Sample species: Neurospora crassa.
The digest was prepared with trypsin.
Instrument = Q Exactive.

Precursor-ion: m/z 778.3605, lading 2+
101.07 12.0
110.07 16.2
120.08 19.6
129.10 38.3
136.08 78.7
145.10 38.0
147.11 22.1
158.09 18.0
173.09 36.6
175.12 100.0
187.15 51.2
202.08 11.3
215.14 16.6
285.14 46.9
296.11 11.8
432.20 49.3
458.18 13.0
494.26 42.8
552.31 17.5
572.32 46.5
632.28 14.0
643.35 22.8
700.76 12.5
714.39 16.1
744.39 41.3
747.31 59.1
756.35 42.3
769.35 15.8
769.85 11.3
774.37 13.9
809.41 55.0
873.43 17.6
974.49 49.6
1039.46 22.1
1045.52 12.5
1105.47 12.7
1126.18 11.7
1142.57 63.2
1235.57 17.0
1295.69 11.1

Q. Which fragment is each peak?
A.
175.12  y1
552.31  y4
809.41  y6
1039.46  y8
173.09  b2
632.28  b6
747.31  b7
1105.47  b10
158.09  y1-NH3
1235.57  y10-NH3
145.10  a2
769.35  precursor-H2O^2
769.85  precursor-NH3^2
101.07  immonium Q
136.08  immonium Y

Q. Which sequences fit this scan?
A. TAMGRDDQETYIR
Assignment confidence: firm
Other candidates: none

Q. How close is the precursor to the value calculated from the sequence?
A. Calc. m/z 778.3621, error -2.1 ppm.

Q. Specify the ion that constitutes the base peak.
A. Assignment for m/z 175.12: y1, i.e. the last residue (R), charge 1+.

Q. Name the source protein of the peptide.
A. Isocitrate lyase (acu-3, P28299), residues 443 to 455.